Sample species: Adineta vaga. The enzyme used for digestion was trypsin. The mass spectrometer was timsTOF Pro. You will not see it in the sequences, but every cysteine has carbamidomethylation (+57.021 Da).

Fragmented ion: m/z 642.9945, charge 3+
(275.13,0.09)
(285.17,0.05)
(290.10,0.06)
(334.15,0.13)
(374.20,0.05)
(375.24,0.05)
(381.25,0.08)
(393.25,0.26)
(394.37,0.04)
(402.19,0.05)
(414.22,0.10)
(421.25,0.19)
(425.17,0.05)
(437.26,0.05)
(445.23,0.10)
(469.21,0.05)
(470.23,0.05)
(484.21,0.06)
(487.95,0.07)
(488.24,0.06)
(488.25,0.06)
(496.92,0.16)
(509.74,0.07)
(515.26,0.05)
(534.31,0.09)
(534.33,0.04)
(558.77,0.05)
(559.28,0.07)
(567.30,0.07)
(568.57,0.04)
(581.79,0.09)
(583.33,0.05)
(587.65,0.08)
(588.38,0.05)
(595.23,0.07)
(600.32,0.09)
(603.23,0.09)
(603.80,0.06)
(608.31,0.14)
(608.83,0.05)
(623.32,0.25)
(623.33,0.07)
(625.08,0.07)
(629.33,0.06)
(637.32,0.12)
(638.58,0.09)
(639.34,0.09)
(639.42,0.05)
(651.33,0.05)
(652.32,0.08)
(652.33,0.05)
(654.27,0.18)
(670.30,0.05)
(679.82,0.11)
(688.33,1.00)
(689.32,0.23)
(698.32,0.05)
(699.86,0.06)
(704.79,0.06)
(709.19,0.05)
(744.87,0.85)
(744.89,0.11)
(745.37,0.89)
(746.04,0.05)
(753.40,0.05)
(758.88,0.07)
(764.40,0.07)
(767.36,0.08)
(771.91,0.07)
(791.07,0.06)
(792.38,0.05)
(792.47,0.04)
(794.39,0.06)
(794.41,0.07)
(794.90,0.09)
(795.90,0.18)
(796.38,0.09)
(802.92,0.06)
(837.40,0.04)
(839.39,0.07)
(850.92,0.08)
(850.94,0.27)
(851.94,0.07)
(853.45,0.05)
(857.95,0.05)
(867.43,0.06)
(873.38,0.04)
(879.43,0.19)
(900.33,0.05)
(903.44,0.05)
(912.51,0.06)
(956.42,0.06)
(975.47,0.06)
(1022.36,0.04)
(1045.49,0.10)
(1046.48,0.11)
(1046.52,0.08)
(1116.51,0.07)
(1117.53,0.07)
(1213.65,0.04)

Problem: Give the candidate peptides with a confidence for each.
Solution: EPLVLCVAAHDVGEYVR (near certain, 99%)

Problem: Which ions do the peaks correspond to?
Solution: 437.26 y3+; 623.32 y5+; 837.40 y7+; 1045.49 y9+; 558.77 y10++; 608.31 y11++; 688.33 y12++; 744.87 y13++; 794.41 y14++; 850.94 y15++; 679.82 y12-NH3++; 421.25 b4-H2O+; 534.33 b5-H2O+; 637.32 p-NH3+++; 583.33 int PLVLC; 745.37 y13++ iso1; 794.90 y14++ iso1